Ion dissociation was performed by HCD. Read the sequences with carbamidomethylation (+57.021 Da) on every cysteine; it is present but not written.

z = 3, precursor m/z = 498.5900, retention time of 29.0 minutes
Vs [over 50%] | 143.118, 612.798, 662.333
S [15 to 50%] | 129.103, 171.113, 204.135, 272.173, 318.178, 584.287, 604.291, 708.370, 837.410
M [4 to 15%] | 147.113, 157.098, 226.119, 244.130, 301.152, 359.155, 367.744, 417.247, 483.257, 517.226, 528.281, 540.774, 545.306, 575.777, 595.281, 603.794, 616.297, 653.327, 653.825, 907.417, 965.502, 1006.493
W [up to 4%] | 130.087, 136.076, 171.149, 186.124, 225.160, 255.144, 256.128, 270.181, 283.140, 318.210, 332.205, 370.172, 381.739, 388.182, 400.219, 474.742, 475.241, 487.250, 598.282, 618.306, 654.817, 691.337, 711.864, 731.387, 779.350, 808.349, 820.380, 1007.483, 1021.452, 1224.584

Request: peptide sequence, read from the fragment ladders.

Neutral precursor mass: 1492.748 Da, from m/z 498.5900 at charge 3+.

From a start of water plus a proton (19.018), the y ions read from the C-terminal end:
y1 147.113: +128.095 = K
y2 204.135: +57.022 = G
y3 318.178: +114.043 = N
y4 417.247: +99.069 = V
y5 545.306: +128.059 = Q
y6 708.370: +163.064 = Y
y7 837.410: +129.040 = E
y8 965.502: +128.092 = K
y 1224.584: +259.082 = a gap (could be C(+57.02) + V, or M + Q, in either order)
Between the last y ion and the whole peptide (MH+): 269.17 = a gap (could be L/I + R, in either order)

b ions in order from the N-terminus, measured from a proton (1.007):
b2 171.113: +170.106 = a gap (could be A + V, or G + L/I, in either order)
b3 270.181: +99.068 = V

The steps fix [gap 170.106]V[gap 259.082]KEYQVNGK, where a mass stands for residues that they leave open.

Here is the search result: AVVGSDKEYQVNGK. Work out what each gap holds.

AV accounts for the 170.106 gap (calc. 170.106).
GSD accounts for the 259.082 gap (calc. 259.080).
Whole peptide: calculated 1492.752 Da, measured 1492.748.

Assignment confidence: 90%
Fragment assignments: {"129.103": "y1-H2O", "130.087": "y1-NH3", "136.076": "immonium Y", "143.118": "a2", "147.113": "y1", "157.098": "VG internal", "171.113": "b2", "186.124": "y2-H2O", "204.135": "y2", "244.130": "DK internal", "270.181": "b3", "301.152": "y3-NH3", "318.178": "y3", "359.155": "VGSD internal", "388.182": "GSDK internal", "400.219": "y4-NH3", "417.247": "y4", "474.742": "y8-NH3²⁺", "475.241": "b9²⁺", "483.257": "y8²⁺", "528.281": "y5-NH3", "540.774": "y9²⁺", "545.306": "y5", "575.777": "y10-NH3²⁺", "584.287": "y10²⁺", "603.794": "y11-H2O²⁺", "604.291": "y11-NH3²⁺", "612.798": "y11²⁺", "653.327": "y12-H2O²⁺", "653.825": "y12-NH3²⁺", "662.333": "y12²⁺", "691.337": "y6-NH3", "708.370": "y6", "711.864": "y13²⁺", "820.380": "y7-NH3", "837.410": "y7", "965.502": "y8", "1224.584": "y11"}